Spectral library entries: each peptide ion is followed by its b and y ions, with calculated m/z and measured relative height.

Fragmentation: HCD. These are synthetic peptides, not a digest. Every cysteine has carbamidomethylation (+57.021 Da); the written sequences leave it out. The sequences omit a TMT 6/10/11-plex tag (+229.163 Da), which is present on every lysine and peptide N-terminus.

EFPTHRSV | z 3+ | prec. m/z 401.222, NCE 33
118.086,1 "y1"
205.118,2 "y2"
249.643,12 "y4^2"
300.167,1 "y5^2"
348.693,6 "y6^2"
359.213,75 "b1"
361.219,14 "y3"
422.227,1 "y7^2"
498.278,54 "y4"
499.274,13 "b6^2"
506.281,100 "b2"
542.790,3 "b7^2"
599.326,32 "y5"
603.334,2 "b3"
696.379,9 "y6"
704.382,5 "b4"

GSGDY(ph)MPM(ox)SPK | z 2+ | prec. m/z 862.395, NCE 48
287.192,19 "b1"
374.224,13 "b2"
376.276,30 "y1"
431.245,7 "b3"
473.328,75 "y2"
546.272,100 "b4"
560.361,14 "y3"
789.302,21 "b5"
920.342,8 "b6"

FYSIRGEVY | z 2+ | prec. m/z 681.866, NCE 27
182.081,12 "y1"
281.150,12 "y2"
377.239,29 "b1"
448.763,46 "b5^2"
477.274,4 "b6^2"
540.302,12 "b2"
541.795,100 "b7^2"
591.329,92 "b8^2"
623.315,6 "y5"
627.334,14 "b3"
740.418,20 "b4"
823.431,15 "y7"
986.494,45 "y8"
1082.583,4 "b7"

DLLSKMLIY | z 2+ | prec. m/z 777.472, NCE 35
345.197,18 "b1"
458.281,10 "b2"
508.331,20 "b5^2"
571.365,11 "b3"
573.852,56 "b6^2"
630.393,100 "b7^2"
658.397,4 "b4"
686.936,66 "b8^2"
896.548,3 "y5"
983.580,8 "y6"
1096.664,4 "y7"
1209.748,5 "y8"

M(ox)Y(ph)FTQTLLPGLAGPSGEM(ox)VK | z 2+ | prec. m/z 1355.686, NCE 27
376.276,13 "y1"
377.206,3 "b1"
475.344,3 "y2"
620.235,2 "b2"
622.380,4 "y3"
751.422,1 "y4"
767.304,4 "b3"
808.444,4 "y5"
868.351,3 "b4"
992.528,8 "y7"
996.410,6 "b5"
1049.550,21 "y8"
1097.458,5 "b6"
1120.587,13 "y9"
1210.542,11 "b7"
1233.671,3 "y10"
1290.693,3 "y11"
1387.745,100 "y12"
1420.678,2 "b9"
1477.700,2 "b10"
1500.829,13 "y13"
1590.784,6 "b11"
1613.913,4 "y14"
1661.821,7 "b12"
1714.961,3 "y15"
1718.843,2 "b13"

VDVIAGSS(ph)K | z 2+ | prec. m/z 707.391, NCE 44
329.239,18 "b1"
376.276,27 "y1"
444.266,100 "b2"
543.334,34 "b3"
656.418,16 "b4"
727.455,8 "b5"
784.477,6 "b6"

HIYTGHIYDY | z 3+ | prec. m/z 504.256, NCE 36
182.081,25 "y1"
184.118,5 "b1^2"
297.108,10 "y2"
322.192,2 "b3^2"
367.229,92 "b1"
401.226,8 "b5^2"
469.756,35 "b6^2"
480.313,48 "b2"
526.298,4 "b7^2"
643.377,20 "b3"
665.343,3 "b9^2"
744.424,24 "b4"
801.446,100 "b5"
868.384,2 "y7"
938.505,9 "b6"

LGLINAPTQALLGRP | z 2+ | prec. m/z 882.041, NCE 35
116.071,11 "y1"
329.193,16 "y3"
343.254,68 "b1"
400.276,79 "b2"
442.277,11 "y4"
513.360,100 "b3"
555.361,5 "y5"
626.444,42 "b4"
740.487,47 "b5"
811.524,58 "b6"
855.505,5 "y8"
952.557,26 "y9"
1023.595,11 "y10"
1137.637,26 "y11"
1250.722,11 "y12"
1420.827,11 "y14"